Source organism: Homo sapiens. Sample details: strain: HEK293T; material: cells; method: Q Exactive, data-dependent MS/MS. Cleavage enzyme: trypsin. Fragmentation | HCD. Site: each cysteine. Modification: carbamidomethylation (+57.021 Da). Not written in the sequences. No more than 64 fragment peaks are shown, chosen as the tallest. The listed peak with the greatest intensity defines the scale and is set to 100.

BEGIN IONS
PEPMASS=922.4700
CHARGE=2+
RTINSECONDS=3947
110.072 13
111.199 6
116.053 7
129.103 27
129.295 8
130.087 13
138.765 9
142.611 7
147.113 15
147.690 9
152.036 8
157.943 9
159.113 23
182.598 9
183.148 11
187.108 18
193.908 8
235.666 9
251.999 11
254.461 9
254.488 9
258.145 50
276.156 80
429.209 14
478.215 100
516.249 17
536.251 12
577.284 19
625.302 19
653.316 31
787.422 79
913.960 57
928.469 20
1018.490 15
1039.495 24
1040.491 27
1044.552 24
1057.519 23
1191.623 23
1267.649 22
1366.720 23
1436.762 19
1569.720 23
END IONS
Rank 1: SVQNSHFKEPLVSDEK, 99%
Modified residues: none
Chemical formula: C80H126N22O28
Calculated mass: 1842.9112 Da
Precursor error: +7.7 ppm
Matched intensity: 74%
Cleavages seen: 11 of 15
Protein: Dual specificity protein kinase TTK (TTK, P33981)
Measured neutral mass: 1842.925 Da
Residues whose order the peaks leave open: S1-V2, Q3-N4, P10-L11, S13-D14
Labelled peaks: 478.215 -> y4, 276.156 -> y2, 787.422 -> y7, 913.960 -> prec-NH3^2+, 258.145 -> y2-H2O, 129.103 -> y1-H2O, 1040.491 -> b9-NH3, 1039.495 -> b9-H2O, 1044.552 -> y9, 1057.519 -> b9, 1366.720 -> b12, 1191.623 -> y10, 159.113 -> a2, 1267.649 -> b11, 928.469 -> b8, 577.284 -> y5, 187.108 -> b2, 516.249 -> b5, 147.113 -> y1, 429.209 -> b4, 110.072 -> Imm-H, 130.087 -> y1-NH3